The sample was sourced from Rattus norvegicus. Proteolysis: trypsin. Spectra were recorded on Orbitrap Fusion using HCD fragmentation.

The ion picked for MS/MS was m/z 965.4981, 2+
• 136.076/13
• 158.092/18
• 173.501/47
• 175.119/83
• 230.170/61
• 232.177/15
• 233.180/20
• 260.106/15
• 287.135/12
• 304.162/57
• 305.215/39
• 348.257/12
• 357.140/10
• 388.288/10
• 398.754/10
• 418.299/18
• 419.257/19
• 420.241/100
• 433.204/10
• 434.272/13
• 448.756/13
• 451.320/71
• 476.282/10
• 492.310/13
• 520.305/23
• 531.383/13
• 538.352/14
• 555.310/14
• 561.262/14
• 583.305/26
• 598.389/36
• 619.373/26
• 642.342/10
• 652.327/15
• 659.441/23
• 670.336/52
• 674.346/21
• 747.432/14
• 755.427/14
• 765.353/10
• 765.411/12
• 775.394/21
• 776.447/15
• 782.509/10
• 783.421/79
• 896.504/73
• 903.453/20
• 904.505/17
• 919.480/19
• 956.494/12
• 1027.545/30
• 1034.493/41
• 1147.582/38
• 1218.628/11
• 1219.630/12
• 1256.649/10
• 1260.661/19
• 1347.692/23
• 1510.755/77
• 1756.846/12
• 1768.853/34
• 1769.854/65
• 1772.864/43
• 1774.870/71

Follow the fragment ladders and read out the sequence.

Since the precursor at m/z 965.4981 has charge 2+, its neutral mass is 1928.982 Da.

Reading from the C-terminal end, the y series starts at water plus a proton (19.018):
y1 175.119: +156.101 = R
y2 304.162: +129.043 = E
y3 433.204: +129.042 = E
y4 561.262: +128.058 = Q
y5 674.346: +113.084 = L/I
y6 775.394: +101.048 = T
y7 903.453: +128.059 = Q
y8 1034.493: +131.040 = M
y9 1147.582: +113.089 = L/I
y10 1260.661: +113.079 = L/I
y11 1347.692: +87.031 = S
y12 1510.755: +163.063 = Y
From the last y ion to the whole peptide (MH+): 419.23 = D with the terminal +304.21

b series, N-terminal end first, starting from the mass of a proton (1.007):
b1 420.241: +419.234 = D with the terminal +304.21
b2 583.305: +163.064 = Y
b3 670.336: +87.031 = S
b4 783.421: +113.085 = L/I
b5 896.504: +113.083 = L/I
b6 1027.545: +131.041 = M
b8 1256.649: +229.104 = a gap that could be Q + T

The peptide comes out as [+304.2071]-DYSLIMQTLQEER, calculated mass 1928.984 Da. Caveat: nothing in these steps tells L from I.

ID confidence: 99%
Marked peaks: 175.119 is y1, 304.162 is y2, 433.204 is y3, 561.262 is y4, 674.346 is y5, 775.394 is y6, 903.453 is y7, 1034.493 is y8, 1147.582 is y9, 1260.661 is y10, 1347.692 is y11, 1510.755 is y12, 420.241 is b1, 583.305 is b2, 670.336 is b3, 783.421 is b4, 896.504 is b5, 1027.545 is b6, 1256.649 is b8, 158.092 is y1-NH3, 287.135 is y2-NH3, 652.327 is b3-H2O, 765.411 is b4-H2O, 555.310 is a2, 642.342 is a3, 755.427 is a4, 956.494 is prec-H2O++, 260.106 is MQ internal, 136.076 is immonium Y, 305.215 is intact tag